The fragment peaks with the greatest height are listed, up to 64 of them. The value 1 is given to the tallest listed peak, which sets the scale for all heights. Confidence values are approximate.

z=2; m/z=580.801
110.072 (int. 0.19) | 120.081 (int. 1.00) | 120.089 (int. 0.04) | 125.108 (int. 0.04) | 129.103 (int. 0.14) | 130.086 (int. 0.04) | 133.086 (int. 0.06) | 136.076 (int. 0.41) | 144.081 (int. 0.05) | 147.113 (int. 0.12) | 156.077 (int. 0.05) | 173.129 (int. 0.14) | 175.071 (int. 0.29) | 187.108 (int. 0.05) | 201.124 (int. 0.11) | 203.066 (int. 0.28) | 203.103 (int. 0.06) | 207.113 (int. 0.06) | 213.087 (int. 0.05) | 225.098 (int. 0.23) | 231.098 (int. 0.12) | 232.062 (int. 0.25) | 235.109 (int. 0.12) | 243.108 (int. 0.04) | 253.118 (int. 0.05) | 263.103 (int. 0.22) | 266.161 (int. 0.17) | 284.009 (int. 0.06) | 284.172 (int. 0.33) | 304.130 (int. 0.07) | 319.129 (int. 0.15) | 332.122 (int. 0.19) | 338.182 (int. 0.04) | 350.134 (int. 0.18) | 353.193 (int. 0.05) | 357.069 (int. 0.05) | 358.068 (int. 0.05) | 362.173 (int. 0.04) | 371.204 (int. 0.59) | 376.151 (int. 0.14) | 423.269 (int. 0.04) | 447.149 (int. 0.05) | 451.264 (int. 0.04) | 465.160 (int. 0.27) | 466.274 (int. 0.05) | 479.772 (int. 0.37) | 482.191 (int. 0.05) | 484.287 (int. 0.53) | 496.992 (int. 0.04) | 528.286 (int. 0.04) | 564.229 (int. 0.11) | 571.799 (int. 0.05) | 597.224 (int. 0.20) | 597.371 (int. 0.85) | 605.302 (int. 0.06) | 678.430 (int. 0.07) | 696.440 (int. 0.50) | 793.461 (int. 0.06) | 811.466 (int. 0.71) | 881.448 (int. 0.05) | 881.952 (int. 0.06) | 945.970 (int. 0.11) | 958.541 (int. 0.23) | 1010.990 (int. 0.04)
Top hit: DSFDVLLSHK (prob. 99%)
Elemental formula: C52H81N13O17
Explained intensity: 77%
From protein: Regulator of G-protein signaling 8 (RGS8, P57771)
Protein positions: 55-64
Taxon: Homo sapiens
Observed mass: 1159.587 Da
Matched peaks: 147.113: y1+, 284.172: y2+, 371.204: y3+, 484.287: y4+, 597.371: y5+, 696.440: y6+, 811.466: y7+, 958.541: y8+, 479.772: y8++, 203.066: b2+, 350.134: b3+, 465.160: b4+, 564.229: b5+, 129.103: y1-H2O+, 130.086: y1-NH3+, 266.161: y2-H2O+, 353.193: y3-H2O+, 466.274: y4-H2O+, 678.430: y6-H2O+, 793.461: y7-H2O+, 332.122: b3-H2O+, 447.149: b4-H2O+, 175.071: a2+, 571.799: precursor-H2O++, 173.129: internal-LS-CO, 201.124: internal-LS, 207.113: internal-SF-CO, 225.098: internal-SH, 235.109: internal-SF, 263.103: internal-FD, 338.182: internal-LSH, 362.173: internal-FDV, 451.264: internal-LLSH, 110.072: H immonium, 120.081: F immonium

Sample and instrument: In terms of species, the sample is from Homo sapiens. Peptides were fragmented with HCD.